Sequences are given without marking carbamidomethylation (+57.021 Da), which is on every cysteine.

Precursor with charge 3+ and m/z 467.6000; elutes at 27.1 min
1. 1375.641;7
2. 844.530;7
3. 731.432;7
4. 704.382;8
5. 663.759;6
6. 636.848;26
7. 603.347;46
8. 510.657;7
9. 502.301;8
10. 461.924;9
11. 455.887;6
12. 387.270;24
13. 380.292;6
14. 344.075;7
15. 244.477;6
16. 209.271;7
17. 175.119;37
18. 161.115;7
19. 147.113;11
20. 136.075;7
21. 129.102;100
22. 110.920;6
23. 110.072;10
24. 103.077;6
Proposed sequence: KGQENLKTDLVR
Certainty: firm
Elemental formula: C59H105N19O20 | Calculated mass: 1399.7783 Da | Matched intensity: 44% | Bond coverage: 7 of 11 | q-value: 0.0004 | Taxon: Homo sapiens | Neutral mass: 1399.778 Da
Ion assignments:
mz,ion
175.119,y1
387.270,y3
461.924,prec-NH3+++
502.301,y4
603.347,y5
636.848,y11++
731.432,y6
844.530,y7

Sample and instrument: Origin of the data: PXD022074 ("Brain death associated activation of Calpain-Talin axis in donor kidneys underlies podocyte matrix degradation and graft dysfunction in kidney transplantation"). Sample from Homo sapiens. The protein sample was treated with trypsin for digestion. Instrument used: Q Exactive HF.